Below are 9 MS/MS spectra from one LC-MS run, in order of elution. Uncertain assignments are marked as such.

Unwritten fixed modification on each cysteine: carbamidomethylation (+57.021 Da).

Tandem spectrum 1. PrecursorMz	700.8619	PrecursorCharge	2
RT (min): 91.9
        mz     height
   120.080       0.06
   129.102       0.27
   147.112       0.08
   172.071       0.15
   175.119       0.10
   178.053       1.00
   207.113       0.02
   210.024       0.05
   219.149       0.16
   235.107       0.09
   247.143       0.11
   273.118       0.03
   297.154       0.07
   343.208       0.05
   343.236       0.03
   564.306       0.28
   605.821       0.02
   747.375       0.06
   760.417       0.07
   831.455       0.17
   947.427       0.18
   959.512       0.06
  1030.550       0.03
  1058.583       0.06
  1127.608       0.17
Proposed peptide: GNTPAQAAAAATLDK selected as M+1, 0.99
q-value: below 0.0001
Order not fixed by the main ion series: G1-N2, A8-D14
Peak assignments: 129.102 [y1-H2O] | 147.112 [y1] | 172.071 [b2] | 273.118 [b3] | 297.154 [internal-PAQ] | 564.306 [y12 2+] | 605.821 [y13-H2O 2+] | 760.417 [y8] | 831.455 [y9] | 959.512 [y10] | 1030.550 [y11] | 1127.608 [y12]

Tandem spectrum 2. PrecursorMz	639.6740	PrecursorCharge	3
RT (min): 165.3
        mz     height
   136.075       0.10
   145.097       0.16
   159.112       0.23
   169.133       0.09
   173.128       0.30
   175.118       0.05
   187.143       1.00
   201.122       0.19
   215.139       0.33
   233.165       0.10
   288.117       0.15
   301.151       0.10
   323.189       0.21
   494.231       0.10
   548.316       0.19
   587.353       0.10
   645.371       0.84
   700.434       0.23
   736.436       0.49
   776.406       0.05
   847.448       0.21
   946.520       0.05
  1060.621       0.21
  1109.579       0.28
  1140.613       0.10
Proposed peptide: TLVEAGHVYVAMPPLYR selected as M+1, 0.99
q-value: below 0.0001
Order not fixed by the main ion series: T1-L2, V3-V8, P14-Y16
Peak assignments: 136.075 [Imm-Y] | 175.118 [y1] | 187.143 [a2] | 215.139 [b2] | 323.189 [y5 2+] | 548.316 [y4] | 645.371 [y5] | 776.406 [y6] | 847.448 [y7] | 946.520 [y8] | 1109.579 [y9] | 1140.613 [b11]

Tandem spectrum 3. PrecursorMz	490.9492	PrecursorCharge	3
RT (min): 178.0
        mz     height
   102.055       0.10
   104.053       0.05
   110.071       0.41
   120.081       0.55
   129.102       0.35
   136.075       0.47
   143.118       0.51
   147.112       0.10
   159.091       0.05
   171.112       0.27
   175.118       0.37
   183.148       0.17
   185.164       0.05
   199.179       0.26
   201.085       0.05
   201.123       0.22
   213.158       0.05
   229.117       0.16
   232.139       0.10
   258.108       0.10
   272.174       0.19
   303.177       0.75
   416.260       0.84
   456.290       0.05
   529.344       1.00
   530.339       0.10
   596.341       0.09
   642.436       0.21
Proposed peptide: GLAEQESLILIAGR selected as M+1, 0.95
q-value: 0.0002
Order not fixed by the main ion series: G1-L2, A3-L8
Peak assignments: 102.055 [Imm-E] | 143.118 [a2] | 171.112 [b2] | 175.118 [y1] | 201.085 [internal-AE] | 201.123 [internal-SL] | 232.139 [y2] | 258.108 [internal-EQ] | 303.177 [y3] | 416.260 [y4] | 529.344 [y5] | 642.436 [y6]

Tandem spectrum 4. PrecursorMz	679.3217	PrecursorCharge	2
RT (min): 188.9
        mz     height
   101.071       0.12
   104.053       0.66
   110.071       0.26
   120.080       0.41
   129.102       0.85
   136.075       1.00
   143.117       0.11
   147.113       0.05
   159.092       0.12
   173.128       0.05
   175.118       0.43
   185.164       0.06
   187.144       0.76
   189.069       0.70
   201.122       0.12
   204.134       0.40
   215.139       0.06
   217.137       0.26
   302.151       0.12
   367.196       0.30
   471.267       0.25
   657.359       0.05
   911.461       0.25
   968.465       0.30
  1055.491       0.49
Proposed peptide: MGLSGWNMLYGK selected as M+1, 0.99
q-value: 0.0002
Order not fixed by the main ion series: M1-G2, G5-L9
Peak assignments: 104.053 [Imm-M] | 129.102 [y1-H2O] | 136.075 [Imm-Y] | 147.113 [y1] | 159.092 [Imm-W] | 173.128 [internal-LS-CO] | 189.069 [b2] | 201.122 [internal-LS] | 204.134 [y2] | 302.151 [b3] | 367.196 [y3] | 968.465 [y8] | 1055.491 [y9]

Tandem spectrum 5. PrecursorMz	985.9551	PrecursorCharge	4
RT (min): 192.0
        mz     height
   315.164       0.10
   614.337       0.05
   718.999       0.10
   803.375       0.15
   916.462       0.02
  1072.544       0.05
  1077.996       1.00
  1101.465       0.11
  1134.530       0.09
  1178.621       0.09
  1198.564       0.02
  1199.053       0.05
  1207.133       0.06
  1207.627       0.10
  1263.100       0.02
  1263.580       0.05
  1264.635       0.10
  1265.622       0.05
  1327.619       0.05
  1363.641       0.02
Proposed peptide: AAEEATEQAAELAEEQLPGEELLQDEQEGTDGERPR selected as M+2, 0.55
Peak assignments: 614.337 [y5] | 718.999 [y19 3+] | 1077.996 [y19 2+] | 1101.465 [b11] | 1134.530 [y20 2+] | 1198.564 [y21 2+] | 1263.100 [y22 2+] | 1327.619 [y23 2+]

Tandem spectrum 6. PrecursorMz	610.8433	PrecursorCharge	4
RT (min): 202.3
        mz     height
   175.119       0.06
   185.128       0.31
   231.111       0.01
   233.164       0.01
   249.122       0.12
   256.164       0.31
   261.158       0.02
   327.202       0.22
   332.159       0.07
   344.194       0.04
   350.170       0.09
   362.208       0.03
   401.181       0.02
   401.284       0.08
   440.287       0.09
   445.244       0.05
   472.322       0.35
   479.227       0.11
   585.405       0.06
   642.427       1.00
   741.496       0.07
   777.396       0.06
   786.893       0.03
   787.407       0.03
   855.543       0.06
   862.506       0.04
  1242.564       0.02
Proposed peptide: ALSAIIDLKGDNEDQNVGIALLR selected as M+2, 0.85
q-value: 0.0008
Order not fixed by the main ion series: A1-L2, S3-Q15
Peak assignments: 175.119 [y1] | 185.128 [b2] | 401.284 [y3] | 472.322 [y4] | 585.405 [y5] | 642.427 [y6] | 741.496 [y7] | 855.543 [y8]

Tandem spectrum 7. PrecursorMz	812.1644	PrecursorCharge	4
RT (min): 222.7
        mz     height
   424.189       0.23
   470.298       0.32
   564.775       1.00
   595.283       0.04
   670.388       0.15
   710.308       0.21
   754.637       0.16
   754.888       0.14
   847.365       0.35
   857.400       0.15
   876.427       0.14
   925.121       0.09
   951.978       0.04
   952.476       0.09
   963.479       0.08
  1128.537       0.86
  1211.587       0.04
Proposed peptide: DLKLFSILDDDQRDDLLVPAIHDEAGYR selected as M+3, 0.60
Peak assignments: 424.189 [y7 2+] | 470.298 [b4] | 564.775 [y10 2+] | 595.283 [y5] | 710.308 [y6] | 847.365 [y7] | 925.121 [y24 3+] | 951.978 [b16 2+] | 952.476 [b16 2+ 13C] | 1128.537 [y10]

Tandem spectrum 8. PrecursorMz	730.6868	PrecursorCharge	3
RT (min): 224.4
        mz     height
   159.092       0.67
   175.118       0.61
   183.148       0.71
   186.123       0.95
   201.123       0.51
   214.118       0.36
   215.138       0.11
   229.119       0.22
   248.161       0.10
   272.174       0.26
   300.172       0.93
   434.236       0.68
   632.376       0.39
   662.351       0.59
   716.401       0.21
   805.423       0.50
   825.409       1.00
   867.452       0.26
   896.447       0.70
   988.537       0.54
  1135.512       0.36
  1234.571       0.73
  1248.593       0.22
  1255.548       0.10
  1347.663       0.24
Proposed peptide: LWVTVYATDDEAYDIWTK selected as M+1, 0.90
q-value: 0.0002
Order not fixed by the main ion series: L1-W2, V3-T8, D9-E11, D14-I15, T17-K18
Peak assignments: 159.092 [Imm-W] | 201.123 [internal-VT] | 229.119 [internal-DI] | 248.161 [y2] | 272.174 [a2] | 300.172 [b2] | 434.236 [y3] | 662.351 [y5] | 825.409 [y6] | 896.447 [y7] | 1255.548 [y10]

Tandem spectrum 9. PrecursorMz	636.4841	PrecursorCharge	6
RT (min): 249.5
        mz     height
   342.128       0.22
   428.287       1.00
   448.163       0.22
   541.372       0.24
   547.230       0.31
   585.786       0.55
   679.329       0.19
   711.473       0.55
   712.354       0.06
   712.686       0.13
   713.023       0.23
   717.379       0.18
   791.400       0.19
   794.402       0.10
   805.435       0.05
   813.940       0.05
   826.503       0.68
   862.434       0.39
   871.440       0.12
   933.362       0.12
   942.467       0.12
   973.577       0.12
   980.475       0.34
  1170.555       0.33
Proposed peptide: VVIEEFLDGEEASFIVMVDGHNVLPMATSQDHKR selected as M+1, 0.55
Peak assignments: 585.786 [y10 2+] | 679.329 [y18 3+] | 712.354 [y19 3+] | 712.686 [y19 3+ 13C] | 713.023 [y19 3+ 13C2] | 717.379 [b6] | 871.440 [y7] | 942.467 [y8] | 1170.555 [y10]

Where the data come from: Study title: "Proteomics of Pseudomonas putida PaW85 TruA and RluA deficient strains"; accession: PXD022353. The specimen is from Pseudomonas putida KT2440. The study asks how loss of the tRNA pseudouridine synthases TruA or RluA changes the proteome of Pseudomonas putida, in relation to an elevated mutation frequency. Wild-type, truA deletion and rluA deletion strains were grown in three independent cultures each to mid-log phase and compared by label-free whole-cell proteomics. Recorded for this sample: strain: PaW85 (KT2440 isogenic); material: whole cells; genotype: rluA deletion; medium: M9 glucose + casamino acids; time: mid-log phase. Digestion enzyme: trypsin. The mass spectrometer was LTQ Orbitrap XL.